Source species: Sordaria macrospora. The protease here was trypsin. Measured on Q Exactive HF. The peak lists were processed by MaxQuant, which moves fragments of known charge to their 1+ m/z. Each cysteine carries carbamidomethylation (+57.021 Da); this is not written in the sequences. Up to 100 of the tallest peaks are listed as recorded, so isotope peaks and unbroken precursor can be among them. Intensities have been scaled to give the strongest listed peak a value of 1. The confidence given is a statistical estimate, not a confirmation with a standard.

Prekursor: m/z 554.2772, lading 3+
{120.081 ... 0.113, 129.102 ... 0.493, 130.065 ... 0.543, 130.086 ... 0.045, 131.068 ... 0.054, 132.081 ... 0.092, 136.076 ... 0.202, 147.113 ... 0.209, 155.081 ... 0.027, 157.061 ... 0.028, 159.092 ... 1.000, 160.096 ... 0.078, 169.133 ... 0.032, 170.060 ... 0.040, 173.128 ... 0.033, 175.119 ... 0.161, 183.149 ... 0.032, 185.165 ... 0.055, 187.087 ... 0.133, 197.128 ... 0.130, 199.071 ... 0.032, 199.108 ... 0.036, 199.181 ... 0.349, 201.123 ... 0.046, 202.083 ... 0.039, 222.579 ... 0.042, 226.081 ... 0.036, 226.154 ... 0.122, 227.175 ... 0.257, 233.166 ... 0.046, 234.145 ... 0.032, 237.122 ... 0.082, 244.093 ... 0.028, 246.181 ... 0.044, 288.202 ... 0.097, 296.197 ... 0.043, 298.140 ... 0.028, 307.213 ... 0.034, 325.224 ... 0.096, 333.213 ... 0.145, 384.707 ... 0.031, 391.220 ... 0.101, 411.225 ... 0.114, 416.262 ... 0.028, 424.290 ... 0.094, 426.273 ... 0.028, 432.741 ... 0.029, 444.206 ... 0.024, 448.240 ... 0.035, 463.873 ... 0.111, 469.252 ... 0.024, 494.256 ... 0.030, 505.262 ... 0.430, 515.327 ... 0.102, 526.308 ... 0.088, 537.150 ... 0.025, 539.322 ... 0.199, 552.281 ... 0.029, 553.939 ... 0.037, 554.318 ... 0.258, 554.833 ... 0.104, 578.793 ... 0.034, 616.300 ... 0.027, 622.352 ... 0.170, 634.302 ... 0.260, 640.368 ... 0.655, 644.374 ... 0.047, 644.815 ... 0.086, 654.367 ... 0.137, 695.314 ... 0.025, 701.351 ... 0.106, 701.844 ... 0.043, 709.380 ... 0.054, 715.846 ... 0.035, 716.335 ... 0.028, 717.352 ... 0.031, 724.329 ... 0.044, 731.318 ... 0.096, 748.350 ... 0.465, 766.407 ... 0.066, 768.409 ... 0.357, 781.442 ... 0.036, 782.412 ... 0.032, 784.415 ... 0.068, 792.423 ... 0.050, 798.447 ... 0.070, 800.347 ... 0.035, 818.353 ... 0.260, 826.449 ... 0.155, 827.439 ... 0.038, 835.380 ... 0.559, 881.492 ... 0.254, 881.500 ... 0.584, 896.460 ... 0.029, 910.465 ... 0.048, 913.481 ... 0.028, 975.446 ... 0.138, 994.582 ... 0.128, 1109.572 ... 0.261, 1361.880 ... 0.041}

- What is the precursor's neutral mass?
  1659.810 Da, found by subtracting 1.00728 from the m/z and multiplying the difference by 3.

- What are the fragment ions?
  y(1)-H2O 129.102
y(1)-NH3 130.086
y(1) 147.113
imm(W) 159.092
imm(W) isotope 160.096
int(PV-CO) 169.133
int(PV) 197.128
int(SN) 202.083
int(NE-H2O) 226.081
b(2) 226.154
int(NE) 244.093
y(2) 246.181
int(PVV) 296.197
b(3)-H2O 307.213
b(3) 325.224
y(3) 333.213
int(PVVD) 411.225
b(4) 424.290
y(4) 448.240
y(5) 505.262
b(5) 539.322
b(10)++ 578.793
y(6)-H2O 616.300
b(6)-H2O 622.352
y(6) 634.302
b(6) 640.368
y(7)-NH3 731.318
y(7) 748.350
a(7) 798.447
y(8)-NH3 818.353
b(7) 826.449
y(8) 835.380
b(8)-NH3 896.460
b(8) 913.481

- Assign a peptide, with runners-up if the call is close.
  KPVVDTWSNEGDSVK (confidence 0.99)

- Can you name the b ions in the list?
  b2, b3, b4, b5, b6, b7, b8 and b10.

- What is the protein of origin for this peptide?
  Leptomycin B resistance protein pmd1 (SMACR_02009, A0A8S8ZYI5), residues 1080 to 1094.

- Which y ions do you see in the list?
  y1, y2, y3, y4, y5, y6, y7 and y8.

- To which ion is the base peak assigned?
  The ion imm(W) gives the peak at m/z 159.092; it corresponds to the immonium ion of tryptophan.